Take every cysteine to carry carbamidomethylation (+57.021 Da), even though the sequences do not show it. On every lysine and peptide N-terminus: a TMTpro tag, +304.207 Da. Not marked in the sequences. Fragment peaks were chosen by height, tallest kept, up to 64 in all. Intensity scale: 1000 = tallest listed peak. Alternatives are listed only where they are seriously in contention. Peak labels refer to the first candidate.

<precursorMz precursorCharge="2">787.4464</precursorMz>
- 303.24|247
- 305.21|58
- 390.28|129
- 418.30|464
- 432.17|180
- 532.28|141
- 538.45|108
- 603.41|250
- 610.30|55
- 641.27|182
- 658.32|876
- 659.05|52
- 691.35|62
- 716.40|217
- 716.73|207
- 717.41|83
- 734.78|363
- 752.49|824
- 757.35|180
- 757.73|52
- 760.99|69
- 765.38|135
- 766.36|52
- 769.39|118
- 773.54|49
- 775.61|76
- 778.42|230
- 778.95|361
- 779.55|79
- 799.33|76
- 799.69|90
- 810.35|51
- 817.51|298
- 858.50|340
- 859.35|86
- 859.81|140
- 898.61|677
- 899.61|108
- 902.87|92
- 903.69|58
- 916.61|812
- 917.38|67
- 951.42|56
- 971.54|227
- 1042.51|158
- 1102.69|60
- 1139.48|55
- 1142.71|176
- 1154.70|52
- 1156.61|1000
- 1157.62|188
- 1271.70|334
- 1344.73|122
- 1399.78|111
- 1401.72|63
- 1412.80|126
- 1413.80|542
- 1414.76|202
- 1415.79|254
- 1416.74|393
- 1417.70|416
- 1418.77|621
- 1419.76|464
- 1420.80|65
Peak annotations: 303.24 = y2 +QR, 432.17 = y3 +E, 658.32 = y5 +PE, 757.35 = y6 +V, 858.50 = y7 +T, 971.54 = y8 +L, 1042.51 = y9 +A, 1156.61 = y10 +N, 418.30 = b1 +I, 532.28 = b2 +N, 603.41 = b3 +A, 716.40 = b4 +L, 817.51 = b5 +T, 916.61 = b6 +V, 1142.71 = b8 +PE, 1271.70 = b9 +E, 1399.78 = b10 +Q, 641.27 = y5-NH3, 898.61 = b6-H2O, 390.28 = a1, 778.42 = precursor-H2O++, 859.35 = y7 isotope, 1157.62 = y10 isotope
Match: INALTVPEEQR
Confidence: 99%
Mods: only the fixed ones | Chemical formula: C62[13C]7H117N17[15N]2O22 | Bond coverage: 9 of 10 | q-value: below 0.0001 | Observed mass: 1572.878 Da

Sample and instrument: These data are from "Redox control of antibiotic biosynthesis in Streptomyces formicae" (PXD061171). Material from Streptomyces formicae was analysed. Recorded for this sample: material: whole-cell biomass; medium: SFM agar; time: 5 days growth. The proteins had been digested by trypsin. Setup: Orbitrap Eclipse, CID. MS2 resolution: low (0.5 m/z tolerance).